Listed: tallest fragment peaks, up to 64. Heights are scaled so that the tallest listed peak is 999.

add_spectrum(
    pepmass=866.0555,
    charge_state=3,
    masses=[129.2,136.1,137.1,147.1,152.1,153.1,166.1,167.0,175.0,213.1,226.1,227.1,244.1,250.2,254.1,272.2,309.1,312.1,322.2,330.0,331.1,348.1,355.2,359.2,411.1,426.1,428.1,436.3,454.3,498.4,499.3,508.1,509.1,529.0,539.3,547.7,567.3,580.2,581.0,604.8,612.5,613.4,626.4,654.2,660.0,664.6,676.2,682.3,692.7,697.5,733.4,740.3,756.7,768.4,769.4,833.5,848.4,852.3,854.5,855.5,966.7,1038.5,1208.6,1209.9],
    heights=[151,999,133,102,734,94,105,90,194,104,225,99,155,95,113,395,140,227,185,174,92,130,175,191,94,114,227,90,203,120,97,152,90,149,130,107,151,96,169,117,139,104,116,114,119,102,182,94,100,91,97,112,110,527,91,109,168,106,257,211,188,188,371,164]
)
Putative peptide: DGGSHIDSTVSPHPQEPMLT[Phospho]ASPR
Posterior probability: 55%
Other contenders: DGGSHIDSTVSPHPQEPMLTAS[Phospho]PR (40%)
The doubt is over which residue is modified.
What each peak is, taking the likeliest candidate:
272.2 y2
1208.6 y11-H3PO4
854.5 y8-H3PO4
454.3 b5
175.0 y1
359.2 y3
1038.5 b11-H2O
966.7 y18-H3PO4++
567.3 b6
529.0 b11++
626.4 y6-H3PO4
254.1 y2-H2O
833.5 precursor-H3PO4+++
852.3 b9-H2O
682.3 b7

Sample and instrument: The sample was taken from Mus musculus. For these measurements the instrument was Orbitrap Fusion Lumos. Fragment tolerance: 0.5 m/z.